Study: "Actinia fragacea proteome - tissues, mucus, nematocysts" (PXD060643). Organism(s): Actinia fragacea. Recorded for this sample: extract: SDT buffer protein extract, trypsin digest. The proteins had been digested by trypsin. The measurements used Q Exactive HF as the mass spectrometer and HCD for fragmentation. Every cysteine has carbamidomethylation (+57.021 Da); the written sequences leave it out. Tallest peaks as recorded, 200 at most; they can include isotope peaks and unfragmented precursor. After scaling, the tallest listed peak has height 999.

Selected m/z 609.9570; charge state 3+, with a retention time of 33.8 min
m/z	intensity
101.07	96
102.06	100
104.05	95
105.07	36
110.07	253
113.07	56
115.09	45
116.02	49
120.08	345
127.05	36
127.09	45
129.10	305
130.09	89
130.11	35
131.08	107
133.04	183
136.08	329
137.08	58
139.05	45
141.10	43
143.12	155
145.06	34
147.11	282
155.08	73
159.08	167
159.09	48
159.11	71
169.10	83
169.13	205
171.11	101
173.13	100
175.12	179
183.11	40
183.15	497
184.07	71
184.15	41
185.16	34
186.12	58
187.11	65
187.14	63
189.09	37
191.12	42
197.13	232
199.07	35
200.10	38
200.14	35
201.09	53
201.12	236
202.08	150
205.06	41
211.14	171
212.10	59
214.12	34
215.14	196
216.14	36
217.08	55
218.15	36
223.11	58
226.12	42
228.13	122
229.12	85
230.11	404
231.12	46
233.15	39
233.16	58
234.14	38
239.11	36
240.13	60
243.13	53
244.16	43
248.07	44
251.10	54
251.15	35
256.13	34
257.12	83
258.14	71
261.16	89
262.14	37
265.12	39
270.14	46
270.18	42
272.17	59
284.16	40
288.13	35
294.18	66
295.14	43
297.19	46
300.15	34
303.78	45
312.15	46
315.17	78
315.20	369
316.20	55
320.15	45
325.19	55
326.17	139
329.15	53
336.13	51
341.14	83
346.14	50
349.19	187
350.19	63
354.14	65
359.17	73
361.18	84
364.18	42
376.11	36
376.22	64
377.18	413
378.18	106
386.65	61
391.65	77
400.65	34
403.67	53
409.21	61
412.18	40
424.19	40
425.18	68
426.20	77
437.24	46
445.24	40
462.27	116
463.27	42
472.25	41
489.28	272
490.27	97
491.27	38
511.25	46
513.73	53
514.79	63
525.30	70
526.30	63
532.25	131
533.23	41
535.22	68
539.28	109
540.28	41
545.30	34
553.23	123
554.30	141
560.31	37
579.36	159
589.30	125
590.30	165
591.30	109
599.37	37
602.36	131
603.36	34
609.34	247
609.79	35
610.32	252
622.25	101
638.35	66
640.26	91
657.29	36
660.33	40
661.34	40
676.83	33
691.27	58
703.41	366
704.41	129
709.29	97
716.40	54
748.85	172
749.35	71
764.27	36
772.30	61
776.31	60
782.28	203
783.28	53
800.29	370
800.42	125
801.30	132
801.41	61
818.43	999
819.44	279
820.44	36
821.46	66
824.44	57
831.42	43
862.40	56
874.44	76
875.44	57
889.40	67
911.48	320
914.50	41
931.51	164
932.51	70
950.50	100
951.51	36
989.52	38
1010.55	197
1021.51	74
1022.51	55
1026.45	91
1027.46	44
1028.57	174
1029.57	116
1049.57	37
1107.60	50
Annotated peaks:
m/z 175.12: y1 +R
m/z 489.28: y4 +NSI
m/z 602.36: y5 +I
m/z 703.41: y6 +T
m/z 818.43: y7 +D
m/z 931.51: y8 +I
m/z 1028.57: y9 +P
m/z 514.79: y9^2
m/z 217.08: b2 +ES
m/z 354.14: b3 +H
m/z 425.18: b4 +A
m/z 553.23: b5 +Q
m/z 640.26: b6 +S
m/z 800.29: b7 +C
m/z 400.65: b7^2
m/z 472.25: y4-17
m/z 800.42: y7-18
m/z 801.41: y7-17
m/z 1010.55: y9-18
m/z 199.07: b2-18
m/z 336.13: b3-18
m/z 535.22: b5-18
m/z 622.25: b6-18
m/z 782.28: b7-18
m/z 391.65: b7-18^2
m/z 102.06: a1
m/z 189.09: a2
m/z 772.30: a7
m/z 315.17: internal-INS
m/z 326.17: internal-PID
m/z 424.19: internal-SHAQ
m/z 101.07: Imm-Q
m/z 110.07: Imm-H
m/z 133.04: Imm-C(cam)
m/z 603.36: y5+i
m/z 704.41: y6+i
m/z 783.28: b7-18+i
m/z 801.30: b7+i
m/z 819.44: y7+i
m/z 820.44: y7+2i
m/z 932.51: y8+i
m/z 1029.57: y9+i
Shortlist:
#1 ESHAQSCPIDTINSIR	99%
PTMs: only the fixed ones; Elemental formula: C74H122N24O28S; Calculated mass: 1826.8581 Da; Precursor mass error: -4.9 ppm; Share of listed intensity explained: 30%; Cleavages seen: 12 of 15; Source protein: EF-hand domain-containing protein 1-like (LOC116292135, A0A6P8HRE0); Position in protein: 511-526; Specificity: one end was not made by the enzyme